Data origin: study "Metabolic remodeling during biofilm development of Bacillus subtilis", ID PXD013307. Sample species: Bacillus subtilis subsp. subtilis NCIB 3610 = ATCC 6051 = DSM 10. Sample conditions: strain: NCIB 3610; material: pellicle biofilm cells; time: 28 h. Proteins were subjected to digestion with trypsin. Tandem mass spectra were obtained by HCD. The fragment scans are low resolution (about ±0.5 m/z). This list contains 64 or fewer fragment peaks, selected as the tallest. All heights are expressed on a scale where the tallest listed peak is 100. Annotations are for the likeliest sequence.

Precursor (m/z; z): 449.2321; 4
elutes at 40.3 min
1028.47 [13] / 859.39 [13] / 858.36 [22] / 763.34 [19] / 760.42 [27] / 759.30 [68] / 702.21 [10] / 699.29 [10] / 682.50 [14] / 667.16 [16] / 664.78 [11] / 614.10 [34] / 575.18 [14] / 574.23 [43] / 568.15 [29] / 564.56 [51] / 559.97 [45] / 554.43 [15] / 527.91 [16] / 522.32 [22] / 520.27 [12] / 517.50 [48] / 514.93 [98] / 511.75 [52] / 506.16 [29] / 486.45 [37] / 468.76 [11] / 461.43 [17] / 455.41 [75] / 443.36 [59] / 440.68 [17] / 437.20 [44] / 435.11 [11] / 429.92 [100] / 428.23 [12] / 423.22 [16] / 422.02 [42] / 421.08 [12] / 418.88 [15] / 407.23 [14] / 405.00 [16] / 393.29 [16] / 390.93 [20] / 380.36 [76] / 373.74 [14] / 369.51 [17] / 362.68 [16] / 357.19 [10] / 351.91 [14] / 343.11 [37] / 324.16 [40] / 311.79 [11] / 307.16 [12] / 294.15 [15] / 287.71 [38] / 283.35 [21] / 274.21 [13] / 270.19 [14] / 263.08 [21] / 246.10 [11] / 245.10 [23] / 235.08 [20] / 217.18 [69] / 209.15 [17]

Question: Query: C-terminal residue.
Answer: R, arginine.

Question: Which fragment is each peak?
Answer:
  274.21 y(2) +VR
  437.20 y(3) +Y
  574.23 y(4) +H
  287.71 y(4)++
  702.21 y(5) +Q
  759.30 y(6) +G
  380.36 y(6)++
  858.36 y(7) +V
  429.92 y(7)++
  486.45 y(8)++ +L
  1028.47 y(9) +G
  514.93 y(9)++
  564.56 y(10)++ +V
  614.10 y(11)++ +V
  682.50 y(12)++ +H
  455.41 y(12)+++
  517.50 y(13)+++ +W
  245.10 b(2) +DE
  568.15 b(4) +WH
  667.16 b(5) +V
  468.76 b(8)++ +VGL
  575.18 y(4) iso1
  760.42 y(6) iso1
  859.39 y(7) iso1

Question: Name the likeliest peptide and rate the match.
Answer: DEWHVVGLVGQHYVR 0.99

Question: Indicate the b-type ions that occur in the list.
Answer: b2, b4, b5 and b8.

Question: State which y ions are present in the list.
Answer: y2, y3, y4, y5, y6, y7, y8, y9, y10, y11, y12 and y13.

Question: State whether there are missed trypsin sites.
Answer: None present.

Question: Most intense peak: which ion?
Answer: m/z 429.92 is due to y(7)++, that is, the last 7 residues (VGQHYVR), charge 2+.